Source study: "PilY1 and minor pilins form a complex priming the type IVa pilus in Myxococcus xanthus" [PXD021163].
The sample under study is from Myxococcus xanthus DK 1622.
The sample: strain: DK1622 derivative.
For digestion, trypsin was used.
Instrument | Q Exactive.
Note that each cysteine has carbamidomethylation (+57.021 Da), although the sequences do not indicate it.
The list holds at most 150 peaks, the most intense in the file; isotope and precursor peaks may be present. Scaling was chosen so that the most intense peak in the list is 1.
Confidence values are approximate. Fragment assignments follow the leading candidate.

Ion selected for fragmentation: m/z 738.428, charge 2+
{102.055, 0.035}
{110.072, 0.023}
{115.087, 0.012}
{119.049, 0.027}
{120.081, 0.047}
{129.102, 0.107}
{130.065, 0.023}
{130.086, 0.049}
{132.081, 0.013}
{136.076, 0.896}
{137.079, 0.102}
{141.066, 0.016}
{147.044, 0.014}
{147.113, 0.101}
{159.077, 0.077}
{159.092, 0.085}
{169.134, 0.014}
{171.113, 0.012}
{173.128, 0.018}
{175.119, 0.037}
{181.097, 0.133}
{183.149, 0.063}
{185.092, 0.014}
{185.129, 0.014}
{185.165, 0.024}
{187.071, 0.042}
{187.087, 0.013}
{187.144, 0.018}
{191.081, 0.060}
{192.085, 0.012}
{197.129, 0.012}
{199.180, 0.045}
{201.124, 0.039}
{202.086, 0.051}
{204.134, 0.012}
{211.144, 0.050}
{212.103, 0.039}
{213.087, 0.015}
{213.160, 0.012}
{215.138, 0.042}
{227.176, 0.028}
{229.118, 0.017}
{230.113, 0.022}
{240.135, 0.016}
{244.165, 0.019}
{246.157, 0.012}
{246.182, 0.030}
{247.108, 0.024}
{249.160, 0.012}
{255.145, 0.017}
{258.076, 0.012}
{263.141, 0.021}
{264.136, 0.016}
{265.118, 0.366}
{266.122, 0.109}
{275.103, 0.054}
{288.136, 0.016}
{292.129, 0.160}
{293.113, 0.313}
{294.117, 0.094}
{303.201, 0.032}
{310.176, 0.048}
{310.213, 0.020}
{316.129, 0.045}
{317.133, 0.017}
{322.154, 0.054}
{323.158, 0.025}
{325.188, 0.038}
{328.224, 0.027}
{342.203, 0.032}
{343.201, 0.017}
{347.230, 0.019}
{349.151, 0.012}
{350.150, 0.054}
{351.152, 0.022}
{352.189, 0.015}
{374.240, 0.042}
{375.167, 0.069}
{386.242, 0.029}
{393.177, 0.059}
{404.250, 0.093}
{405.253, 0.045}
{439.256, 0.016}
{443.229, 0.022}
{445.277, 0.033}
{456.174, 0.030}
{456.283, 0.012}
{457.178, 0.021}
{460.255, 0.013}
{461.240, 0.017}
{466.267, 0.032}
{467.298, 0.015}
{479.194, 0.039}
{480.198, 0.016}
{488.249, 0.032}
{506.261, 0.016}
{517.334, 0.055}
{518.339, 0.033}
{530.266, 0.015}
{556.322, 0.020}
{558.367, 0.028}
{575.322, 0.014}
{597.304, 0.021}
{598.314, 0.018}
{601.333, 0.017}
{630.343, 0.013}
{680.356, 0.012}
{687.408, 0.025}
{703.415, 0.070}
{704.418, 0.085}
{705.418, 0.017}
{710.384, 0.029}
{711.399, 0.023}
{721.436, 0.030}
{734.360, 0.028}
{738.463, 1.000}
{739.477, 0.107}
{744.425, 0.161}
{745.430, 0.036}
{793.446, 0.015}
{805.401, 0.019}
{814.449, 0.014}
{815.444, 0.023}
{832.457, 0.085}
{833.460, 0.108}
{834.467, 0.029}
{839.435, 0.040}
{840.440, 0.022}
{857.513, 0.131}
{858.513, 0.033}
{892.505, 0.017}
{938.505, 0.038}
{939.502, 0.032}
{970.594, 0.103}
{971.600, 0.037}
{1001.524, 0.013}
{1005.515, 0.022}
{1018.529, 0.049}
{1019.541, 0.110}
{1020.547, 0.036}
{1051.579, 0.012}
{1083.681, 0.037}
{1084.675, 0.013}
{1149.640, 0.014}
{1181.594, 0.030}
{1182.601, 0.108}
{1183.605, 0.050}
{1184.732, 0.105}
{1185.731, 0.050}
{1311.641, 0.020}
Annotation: 147.11 = y1, 246.18 = y2, 303.20 = y3, 374.24 = y4, 445.28 = y5, 558.37 = y6, 687.41 = y7, 744.43 = y8, 857.51 = y9, 970.59 = y10, 1083.68 = y11, 1184.73 = y12, 292.13 = b2, 393.18 = b3, 506.26 = b4, 129.10 = y1-H2O, 130.09 = y1-NH3, 275.10 = b2-NH3, 375.17 = b3-H2O, 488.25 = b4-H2O, 601.33 = b5-H2O, 264.14 = a2, 310.21 = int TLL-H2O, 325.19 = int QTL-H2O, 328.22 = int TLL, 343.20 = int QTL, 456.28 = int QTLL, 102.06 = imm(E), 136.08 = imm(Y), 137.08 = imm(Y)+i, 745.43 = y8+i, 858.51 = y9+i, 971.60 = y10+i, 1084.68 = y11+i, 1185.73 = y12+i
Ranking:
1. YQTLLLGELAAGVK: 99%
Mods: none
Elemental formula: C68H114N16O20
Theoretical neutral mass: 1474.8395 Da
Intensity explained: 33%
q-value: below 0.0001
Stretches of unproven order: Y1-Q2